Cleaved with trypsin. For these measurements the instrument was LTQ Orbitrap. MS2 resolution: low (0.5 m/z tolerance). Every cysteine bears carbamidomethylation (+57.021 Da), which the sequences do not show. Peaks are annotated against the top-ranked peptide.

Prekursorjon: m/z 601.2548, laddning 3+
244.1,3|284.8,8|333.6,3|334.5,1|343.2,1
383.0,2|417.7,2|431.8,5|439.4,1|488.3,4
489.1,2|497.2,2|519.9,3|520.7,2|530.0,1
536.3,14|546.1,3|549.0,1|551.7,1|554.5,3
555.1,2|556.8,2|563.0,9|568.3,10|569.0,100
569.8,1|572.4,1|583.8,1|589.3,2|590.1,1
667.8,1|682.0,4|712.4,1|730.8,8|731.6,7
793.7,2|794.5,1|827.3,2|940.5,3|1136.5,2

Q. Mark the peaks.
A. 244.1 is y2, 827.3 is y7, 940.5 is y8, 1136.5 is y10, 431.8 is b7(2+), 488.3 is b8(2+), 546.1 is b9(2+), 568.3 is b5-H3PO4, 284.8 is b5-H3PO4(2+), 383.0 is b7-H3PO4(2+), 554.5 is b10-H3PO4(2+)

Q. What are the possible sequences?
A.
1. ARDRS[Phospho]PVLDDEGS[Phospho]PK (prob. 0.99)

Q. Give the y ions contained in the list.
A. y2, y7, y8 and y10.

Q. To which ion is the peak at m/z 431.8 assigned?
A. The signal at m/z 431.8 corresponds to b7(2+), namely the first 7 residues (ARDRSPV), charge 2+.